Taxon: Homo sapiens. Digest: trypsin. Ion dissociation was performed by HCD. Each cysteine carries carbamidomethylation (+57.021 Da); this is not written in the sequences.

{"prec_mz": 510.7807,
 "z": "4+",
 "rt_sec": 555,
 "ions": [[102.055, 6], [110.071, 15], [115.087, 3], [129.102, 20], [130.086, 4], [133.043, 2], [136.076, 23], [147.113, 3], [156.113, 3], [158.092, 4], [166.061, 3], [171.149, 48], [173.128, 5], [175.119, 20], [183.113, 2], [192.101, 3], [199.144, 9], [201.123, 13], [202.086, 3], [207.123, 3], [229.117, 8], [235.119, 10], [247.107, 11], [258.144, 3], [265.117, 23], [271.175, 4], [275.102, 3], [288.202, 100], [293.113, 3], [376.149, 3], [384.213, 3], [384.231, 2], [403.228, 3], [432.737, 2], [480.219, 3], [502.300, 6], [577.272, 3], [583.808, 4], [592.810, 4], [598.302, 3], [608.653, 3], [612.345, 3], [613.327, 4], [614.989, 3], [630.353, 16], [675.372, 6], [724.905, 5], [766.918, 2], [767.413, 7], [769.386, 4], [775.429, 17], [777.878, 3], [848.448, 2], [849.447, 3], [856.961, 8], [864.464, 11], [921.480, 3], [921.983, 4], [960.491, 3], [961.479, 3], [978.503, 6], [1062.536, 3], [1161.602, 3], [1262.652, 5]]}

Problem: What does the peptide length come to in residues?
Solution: Peptide length = 17 residues.

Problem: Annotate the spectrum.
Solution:
| m/z | ion |
|---|---|
| 175.12 | y1 |
| 288.20 | y2 |
| 403.23 | y3 |
| 502.30 | y4 |
| 630.35 | y5 |
| 767.41 | y6 |
| 384.21 | y6²⁺ |
| 864.46 | y7 |
| 432.74 | y7²⁺ |
| 978.50 | y8 |
| 675.37 | y11²⁺ |
| 724.91 | y12²⁺ |
| 775.43 | y13²⁺ |
| 856.96 | y14²⁺ |
| 921.48 | y15²⁺ |
| 199.14 | b2 |
| 158.09 | y1-NH3 |
| 271.18 | y2-NH3 |
| 612.35 | y5-H2O |
| 613.33 | y5-NH3 |
| 960.49 | y8-H2O |
| 961.48 | y8-NH3 |
| 766.92 | y13-NH3²⁺ |
| 848.45 | y14-NH3²⁺ |
| 171.15 | a2 |
| 173.13 | int(TV-CO) |
| 183.11 | int(TV-H2O) |
| 201.12 | int(TV) |
| 207.12 | int(PH-CO) |
| 229.12 | int(VE) |
| 235.12 | int(PH) |
| 247.11 | int(YT-H2O) |
| 265.12 | int(YT) |
| 275.10 | int(EY-H2O) |
| 293.11 | int(EY) |
| 480.22 | int(HQVD) |
| 577.27 | int(PHQVD) |
| 102.06 | immonium E |
| 110.07 | immonium H |
| 136.08 | immonium Y |
| 921.98 | y15²⁺ iso1 |

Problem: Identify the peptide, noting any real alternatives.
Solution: VVEYTVSRKNPHQVDLR
Estimated confidence: 0.99

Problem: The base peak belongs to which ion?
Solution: The signal at m/z 288.202 is annotated y2: the last 2 residues (LR), charge 1+.

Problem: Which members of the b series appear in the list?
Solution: b2.

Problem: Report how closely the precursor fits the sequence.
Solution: Using the theoretical m/z of 510.7801, one obtains an error of +1.2 ppm.

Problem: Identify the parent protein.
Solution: Hedgehog-interacting protein (HHIP, Q96QV1), residues 321 to 337.